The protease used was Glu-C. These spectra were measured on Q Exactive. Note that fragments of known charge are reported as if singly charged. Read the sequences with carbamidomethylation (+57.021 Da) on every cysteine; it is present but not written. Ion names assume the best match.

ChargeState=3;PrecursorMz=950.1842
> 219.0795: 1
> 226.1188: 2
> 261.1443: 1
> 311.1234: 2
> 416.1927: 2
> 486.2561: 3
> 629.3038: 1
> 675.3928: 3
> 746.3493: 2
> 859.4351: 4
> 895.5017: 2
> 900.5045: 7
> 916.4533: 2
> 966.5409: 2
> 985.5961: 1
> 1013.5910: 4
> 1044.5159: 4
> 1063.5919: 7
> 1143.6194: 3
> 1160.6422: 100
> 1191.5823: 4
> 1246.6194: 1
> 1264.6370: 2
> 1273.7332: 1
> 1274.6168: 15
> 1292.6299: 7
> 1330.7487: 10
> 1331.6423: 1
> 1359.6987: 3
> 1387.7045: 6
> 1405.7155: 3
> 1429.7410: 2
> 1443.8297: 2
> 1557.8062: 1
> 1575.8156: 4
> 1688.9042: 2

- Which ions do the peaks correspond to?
  261.1443  y2 +IE
486.2561  y4 +PQ
895.5017  y8
966.5409  y9 +A
1063.5919  y10 +P
1160.6422  y11 +P
1273.7332  y12 +I
1330.7487  y13 +G
1443.8297  y14 +I
219.0795  b2 +M[Oxidation]A
746.3493  b7
859.4351  b8 +L
916.4533  b9 +G
1044.5159  b10 +Q
1191.5823  b11 +F
1292.6299  b12 +T
1405.7155  b13 +L
1575.8156  b15 +IG
1688.9042  b16 +I
1143.6194  y11-NH3
1274.6168  b12-H2O
1387.7045  b13-H2O
1557.8062  b15-H2O
1264.6370  a12
226.1188  internal PQ

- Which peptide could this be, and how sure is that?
  M[Oxidation]AGDNKLLGQFTLIGIPPAPRGVPQIE
Probability: 99%

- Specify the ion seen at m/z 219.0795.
  The signal at m/z 219.0795 is annotated b2: the first 2 residues (MA), charge 1+.

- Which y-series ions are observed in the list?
  y2, y4, y8, y9, y10, y11, y12, y13 and y14.

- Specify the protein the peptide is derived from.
  Stress-70 protein, mitochondrial (HSPA9, P38646), residues 493 to 519.